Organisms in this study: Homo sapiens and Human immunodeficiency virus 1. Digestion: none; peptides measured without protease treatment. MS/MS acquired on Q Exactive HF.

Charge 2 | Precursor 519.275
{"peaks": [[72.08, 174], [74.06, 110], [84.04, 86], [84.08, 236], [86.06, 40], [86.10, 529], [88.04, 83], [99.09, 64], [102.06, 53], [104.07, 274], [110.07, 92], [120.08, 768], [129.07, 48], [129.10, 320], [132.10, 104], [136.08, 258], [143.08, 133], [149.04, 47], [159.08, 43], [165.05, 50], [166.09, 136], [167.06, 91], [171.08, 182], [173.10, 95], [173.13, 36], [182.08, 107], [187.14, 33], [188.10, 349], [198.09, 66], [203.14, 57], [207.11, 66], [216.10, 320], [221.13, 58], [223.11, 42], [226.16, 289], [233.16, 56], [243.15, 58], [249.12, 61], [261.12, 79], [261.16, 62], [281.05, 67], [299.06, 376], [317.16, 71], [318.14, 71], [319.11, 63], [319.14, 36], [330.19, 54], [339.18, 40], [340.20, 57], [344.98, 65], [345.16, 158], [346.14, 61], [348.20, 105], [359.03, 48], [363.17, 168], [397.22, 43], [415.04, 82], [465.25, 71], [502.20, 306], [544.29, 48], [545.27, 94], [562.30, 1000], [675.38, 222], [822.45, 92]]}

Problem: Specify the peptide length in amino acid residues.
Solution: The peptide has 9 residues.

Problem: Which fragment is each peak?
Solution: 166.09 y1; 223.11 y2; 465.25 y4; 562.30 y5; 675.38 y6; 822.45 y7; 216.10 b2; 363.17 b3; 319.14 y3-H2O; 545.27 y5-NH3; 198.09 b2-H2O; 345.16 b3-H2O; 346.14 b3-NH3; 188.10 a2; 221.13 int(TF-CO); 226.16 int(PK); 233.16 int(FL-CO); 249.12 int(TF); 261.16 int(FL); 340.20 int(PKN); 397.22 int(PKNG); 74.06 Imm-T; 84.08 Imm-K-NH3; 86.10 Imm-L/I; 120.08 Imm-F

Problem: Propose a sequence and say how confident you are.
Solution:
1) NTFLPKNGF, high, 99%

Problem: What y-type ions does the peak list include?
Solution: y1, y2, y4, y5, y6 and y7.